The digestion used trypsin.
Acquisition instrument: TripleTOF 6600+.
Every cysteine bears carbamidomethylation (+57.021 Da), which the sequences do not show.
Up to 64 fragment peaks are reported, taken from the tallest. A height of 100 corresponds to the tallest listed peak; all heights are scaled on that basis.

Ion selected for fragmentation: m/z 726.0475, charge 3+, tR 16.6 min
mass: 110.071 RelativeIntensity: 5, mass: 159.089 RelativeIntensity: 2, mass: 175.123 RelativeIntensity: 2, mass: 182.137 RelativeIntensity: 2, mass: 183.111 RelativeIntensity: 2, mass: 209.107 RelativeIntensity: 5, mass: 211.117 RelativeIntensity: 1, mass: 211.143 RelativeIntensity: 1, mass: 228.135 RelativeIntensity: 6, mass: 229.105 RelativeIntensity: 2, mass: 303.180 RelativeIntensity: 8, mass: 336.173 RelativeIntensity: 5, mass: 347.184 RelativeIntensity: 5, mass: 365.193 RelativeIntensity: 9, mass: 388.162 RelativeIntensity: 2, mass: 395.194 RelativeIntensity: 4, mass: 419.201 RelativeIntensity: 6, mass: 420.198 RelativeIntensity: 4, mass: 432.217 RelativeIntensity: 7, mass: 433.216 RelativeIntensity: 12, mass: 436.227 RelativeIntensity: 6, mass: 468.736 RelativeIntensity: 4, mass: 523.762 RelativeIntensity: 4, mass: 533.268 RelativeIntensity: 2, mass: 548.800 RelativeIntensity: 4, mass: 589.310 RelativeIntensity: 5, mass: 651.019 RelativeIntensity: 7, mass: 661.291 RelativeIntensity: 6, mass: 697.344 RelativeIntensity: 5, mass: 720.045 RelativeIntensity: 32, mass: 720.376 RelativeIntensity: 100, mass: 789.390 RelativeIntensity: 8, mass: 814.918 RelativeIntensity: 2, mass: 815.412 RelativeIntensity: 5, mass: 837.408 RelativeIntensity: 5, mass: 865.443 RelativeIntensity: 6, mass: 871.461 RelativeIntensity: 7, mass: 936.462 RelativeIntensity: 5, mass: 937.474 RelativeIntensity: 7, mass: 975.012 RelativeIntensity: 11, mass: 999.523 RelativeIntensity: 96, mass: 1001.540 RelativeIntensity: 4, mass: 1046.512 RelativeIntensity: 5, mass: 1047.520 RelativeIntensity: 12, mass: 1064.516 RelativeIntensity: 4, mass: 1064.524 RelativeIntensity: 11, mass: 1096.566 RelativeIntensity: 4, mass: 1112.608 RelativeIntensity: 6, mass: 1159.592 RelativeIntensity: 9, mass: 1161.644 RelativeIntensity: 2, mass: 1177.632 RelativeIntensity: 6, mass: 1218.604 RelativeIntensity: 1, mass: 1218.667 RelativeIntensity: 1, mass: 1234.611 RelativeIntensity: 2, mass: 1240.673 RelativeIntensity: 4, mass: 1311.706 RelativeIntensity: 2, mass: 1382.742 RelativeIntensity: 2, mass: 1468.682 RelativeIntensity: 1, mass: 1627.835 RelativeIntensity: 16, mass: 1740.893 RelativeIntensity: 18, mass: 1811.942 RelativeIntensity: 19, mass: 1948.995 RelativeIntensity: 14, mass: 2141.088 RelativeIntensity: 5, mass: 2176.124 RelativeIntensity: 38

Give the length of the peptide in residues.
Residues: 20.

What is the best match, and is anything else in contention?
1. QVHALGGMAAQIPIKNDEQR: 99%

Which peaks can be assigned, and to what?
110.071 immonium H | 211.143 int. IP | 228.135 b2 | 303.180 y2 | 347.184 b3-H2O | 365.193 b3 | 395.194 y6^2+ | 419.201 b4-NH3 | 432.217 y3 | 433.216 b9^2+ | 436.227 b4 | 468.736 b10^2+ | 523.762 b11-H2O^2+ | 589.310 b12^2+ | 661.291 y5 | 720.045 prec-H2O^3+ | 720.376 prec-NH3^3+ | 789.390 y6 | 865.443 b9 | 936.462 b10 | 937.474 b18^2+ | 975.012 y18^2+ | 999.523 y8 | 1046.512 b11-H2O | 1047.520 b11-NH3 | 1064.524 b11 | 1112.608 y9 | 1159.592 b12-H2O | 1177.632 b12 | 1240.673 y10 | 1311.706 y11 | 1382.742 y12 | 1627.835 y15 | 1740.893 y16 | 1811.942 y17 | 1948.995 y18 | 2176.124 prec